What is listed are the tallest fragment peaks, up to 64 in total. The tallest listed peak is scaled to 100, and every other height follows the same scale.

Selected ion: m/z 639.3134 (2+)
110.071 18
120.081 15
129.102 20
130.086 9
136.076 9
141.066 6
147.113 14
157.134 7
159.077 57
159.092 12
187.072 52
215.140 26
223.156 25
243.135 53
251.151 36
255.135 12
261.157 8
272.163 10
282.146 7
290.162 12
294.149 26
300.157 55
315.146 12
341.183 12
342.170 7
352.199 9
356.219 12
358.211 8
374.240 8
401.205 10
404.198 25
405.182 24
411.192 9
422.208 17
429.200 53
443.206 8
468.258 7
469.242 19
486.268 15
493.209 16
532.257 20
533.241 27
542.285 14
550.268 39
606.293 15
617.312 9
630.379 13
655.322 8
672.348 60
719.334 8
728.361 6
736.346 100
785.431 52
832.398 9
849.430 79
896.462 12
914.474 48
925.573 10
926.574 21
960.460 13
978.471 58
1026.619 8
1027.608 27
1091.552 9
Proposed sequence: DALELWQQM[Oxidation]K 0.99
Mods: oxidation on M9
Molecular formula: C56H88N14O18S
Precursor mass error: +0.1 ppm
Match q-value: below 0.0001
Precursor neutral mass: 1276.612 Da
Order not shown by the fragments: D1-A2
Annotated peaks:
147.113  y1 +K
294.149  y2 +M[Oxidation]
422.208  y3 +Q
550.268  y4 +Q
736.346  y5 +W
849.430  y6 +L
978.471  y7 +E
1091.552  y8 +L
187.072  b2 +DA
300.157  b3 +L
429.200  b4 +E
542.285  b5 +L
728.361  b6 +W
129.102  y1-H2O
130.086  y1-NH3
358.211  y3-CH4SO
404.198  y3-H2O
405.182  y3-NH3
486.268  y4-CH4SO
532.257  y4-H2O
533.241  y4-NH3
672.348  y5-CH4SO
785.431  y6-CH4SO
832.398  y6-NH3
914.474  y7-CH4SO
960.460  y7-H2O
282.146  b3-H2O
411.192  b4-H2O
159.077  a2
272.163  a3
401.205  a4
215.140  internal LE-CO
243.135  internal LE
315.146  internal WQ
356.219  internal LEL
443.206  internal WQQ
159.092  imm(W)

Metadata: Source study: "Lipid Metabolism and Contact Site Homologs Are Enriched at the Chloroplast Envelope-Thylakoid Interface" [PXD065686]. Species sampled: Lathyrus oleraceus. Recorded for this sample: material: chloroplast membrane fraction; extract: sucrose gradient membrane fraction, in-gel tryptic digest. Protease: trypsin. Instrument: Orbitrap Eclipse.